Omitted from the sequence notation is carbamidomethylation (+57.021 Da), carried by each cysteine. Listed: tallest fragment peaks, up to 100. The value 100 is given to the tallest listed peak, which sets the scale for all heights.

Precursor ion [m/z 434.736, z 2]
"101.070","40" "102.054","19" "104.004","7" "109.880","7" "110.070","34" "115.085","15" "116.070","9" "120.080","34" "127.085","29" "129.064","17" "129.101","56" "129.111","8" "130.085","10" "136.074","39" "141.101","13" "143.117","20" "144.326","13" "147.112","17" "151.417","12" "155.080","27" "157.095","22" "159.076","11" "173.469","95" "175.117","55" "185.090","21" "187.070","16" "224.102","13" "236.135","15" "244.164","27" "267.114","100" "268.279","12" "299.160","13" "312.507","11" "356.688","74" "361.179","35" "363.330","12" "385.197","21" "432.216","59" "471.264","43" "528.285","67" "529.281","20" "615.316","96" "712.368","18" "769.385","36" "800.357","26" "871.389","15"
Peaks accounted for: a2 129.101 | immonium R 129.111 | b2 157.095 | y1 175.117 | y5++ 236.135 | y7-H2O++ 299.160 | y8++ 356.688 | y9++ 385.197 | y5 471.264 | y6 528.285 | y7 615.316 | y8 712.368 | y9 769.385
Top candidate: VGPSGPAGAR (secure, 99%)
Mods: none; Molecular formula: C36H61N13O12; Calculated monoisotopic mass: 867.4563 Da; Intensity explained: 39%; Order not fixed by the main ion series: P6-A9

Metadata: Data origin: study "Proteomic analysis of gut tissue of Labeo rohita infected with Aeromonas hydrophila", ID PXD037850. Organism: Labeo rohita. SDS lysis, FASP trypsin digestion, C18 tip cleanup; 1 ug peptides on Easy-nLC 1200 with Orbitrap Fusion, 120 min gradient, DDA, label-free quantification. Sample conditions: material: intestine tissue; treatment: vehicle (PBS injection); time: 48 hours post infection. Proteolysis: trypsin. Mass spectrometer Orbitrap Fusion, fragmentation HCD.